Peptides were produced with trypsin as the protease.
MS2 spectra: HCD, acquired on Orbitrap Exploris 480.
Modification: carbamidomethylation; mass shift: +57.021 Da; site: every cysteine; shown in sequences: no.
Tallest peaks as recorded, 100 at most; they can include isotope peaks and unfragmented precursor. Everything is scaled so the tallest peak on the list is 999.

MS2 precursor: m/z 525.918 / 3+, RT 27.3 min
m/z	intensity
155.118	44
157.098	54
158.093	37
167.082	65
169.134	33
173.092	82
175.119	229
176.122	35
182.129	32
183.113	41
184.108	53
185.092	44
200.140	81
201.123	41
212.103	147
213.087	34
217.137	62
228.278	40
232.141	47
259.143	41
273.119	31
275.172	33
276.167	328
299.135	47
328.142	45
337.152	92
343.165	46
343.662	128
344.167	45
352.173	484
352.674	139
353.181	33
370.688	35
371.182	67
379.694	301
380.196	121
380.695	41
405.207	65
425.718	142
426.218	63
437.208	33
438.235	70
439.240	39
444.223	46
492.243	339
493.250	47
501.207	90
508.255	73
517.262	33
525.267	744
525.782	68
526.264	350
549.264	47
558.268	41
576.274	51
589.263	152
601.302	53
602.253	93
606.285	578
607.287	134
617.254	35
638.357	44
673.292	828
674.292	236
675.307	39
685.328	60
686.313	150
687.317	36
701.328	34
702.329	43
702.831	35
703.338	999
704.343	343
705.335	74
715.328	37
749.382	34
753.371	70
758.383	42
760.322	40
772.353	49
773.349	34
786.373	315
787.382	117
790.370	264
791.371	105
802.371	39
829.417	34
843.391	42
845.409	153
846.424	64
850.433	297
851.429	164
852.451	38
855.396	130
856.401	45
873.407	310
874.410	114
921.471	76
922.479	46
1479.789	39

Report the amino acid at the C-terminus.
That is arginine (R).

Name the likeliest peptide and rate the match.
ATDRNDLSPNSETR
Estimated probability: 0.99

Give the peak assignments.
internal-SP-28 = 157.098, y1-17 = 158.093, internal-SP-18 = 167.082, b2 = 173.092, y1 = 175.119, y1 isotope = 176.122, internal-LS-18 = 183.113, internal-PN-28 = 184.108, internal-SP = 185.092, internal-LS = 201.123, internal-PN = 212.103, y2-17 = 259.143, y2 = 276.167, internal-SPN = 299.135, b6-18(2+) = 328.142, b6(2+) = 337.152, y6-18(2+) = 343.165, y6-17(2+) = 343.662, y6-17(2+) isotope = 344.167, y6(2+) = 352.173, y6(2+) isotope = 352.674, y3 = 405.207, b8(2+) = 437.208, b4 = 444.223, y4 = 492.243, y4 isotope = 493.250, internal-DRND = 501.207, b5 = 558.268, y5-17 = 589.263, y5 = 606.285, y5 isotope = 607.287, b6 = 673.292, b6 isotope = 674.292, y6-18 = 685.328, y6-17 = 686.313, y6-17 isotope = 687.317, y12(2+) = 702.329, y12(2+) isotope = 702.831, y6 = 703.338, y6 isotope = 704.343, a7 = 758.383, y7-18 = 772.353, b7 = 786.373, b7 isotope = 787.382, y7 = 790.370, y7 isotope = 791.371, a8 = 845.409, b8-18 = 855.396, b8-18 isotope = 856.401, b8 = 873.407, b8 isotope = 874.410

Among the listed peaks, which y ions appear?
y1, y2, y3, y4, y5, y6, y7 and y12.

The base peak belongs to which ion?
m/z 703.338 is assigned as y6, that is, the last 6 residues (PNSETR), charge 1+.